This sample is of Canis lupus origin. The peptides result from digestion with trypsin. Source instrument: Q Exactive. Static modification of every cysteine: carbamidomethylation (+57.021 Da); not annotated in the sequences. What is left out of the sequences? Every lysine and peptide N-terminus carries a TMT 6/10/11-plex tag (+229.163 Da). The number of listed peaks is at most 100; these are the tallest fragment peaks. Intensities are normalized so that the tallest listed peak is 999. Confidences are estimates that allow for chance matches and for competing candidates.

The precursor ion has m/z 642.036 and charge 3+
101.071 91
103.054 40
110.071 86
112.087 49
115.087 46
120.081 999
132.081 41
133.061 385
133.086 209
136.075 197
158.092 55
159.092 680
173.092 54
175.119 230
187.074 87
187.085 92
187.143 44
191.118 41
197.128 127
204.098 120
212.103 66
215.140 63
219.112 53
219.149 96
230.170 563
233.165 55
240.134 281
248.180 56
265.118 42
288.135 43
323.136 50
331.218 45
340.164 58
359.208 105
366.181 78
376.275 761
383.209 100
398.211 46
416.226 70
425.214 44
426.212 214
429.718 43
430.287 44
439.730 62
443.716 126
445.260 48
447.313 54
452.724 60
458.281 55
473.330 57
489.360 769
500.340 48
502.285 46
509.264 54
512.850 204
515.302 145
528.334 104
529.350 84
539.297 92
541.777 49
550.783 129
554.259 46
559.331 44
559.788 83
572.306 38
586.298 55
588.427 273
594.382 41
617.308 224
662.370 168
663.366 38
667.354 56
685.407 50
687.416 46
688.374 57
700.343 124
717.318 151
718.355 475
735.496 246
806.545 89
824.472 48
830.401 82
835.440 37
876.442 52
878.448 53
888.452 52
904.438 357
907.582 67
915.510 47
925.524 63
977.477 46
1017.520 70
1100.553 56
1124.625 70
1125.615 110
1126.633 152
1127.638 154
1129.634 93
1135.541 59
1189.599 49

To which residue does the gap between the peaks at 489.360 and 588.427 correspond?
The interval measures 99.067 and matches valine (V), residue mass 99.068.

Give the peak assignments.
101.071	immonium Q
120.081	immonium F
159.092	immonium W
173.092	internal TA
187.143	internal LT-CO
191.118	internal AF-CO
197.128	internal LT-H2O
215.140	internal LT
219.112	internal AF
230.170	intact tag
288.135	internal TW
376.275	y1
445.260	b2
489.360	y2
502.285	b3
588.427	y3
617.308	b4
700.343	b5-H2O
718.355	b5
735.496	y4
876.442	a6
904.438	b6
907.582	y6
1017.520	b7
1100.553	b8-H2O
1189.599	b9

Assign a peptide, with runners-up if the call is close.
SQGN(deam)TWLTAFVLK
Conf.: very strong

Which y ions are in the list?
y1, y2, y3, y4 and y6.

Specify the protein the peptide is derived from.
Pregnancy zone protein-like (LOC611458, A0A8P0NTM6), residues 1038 to 1050; it is shared, with other genes numbering 10.

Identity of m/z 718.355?
It is b5 at m/z 718.355: the first 5 residues (SQGNT), charge 1+.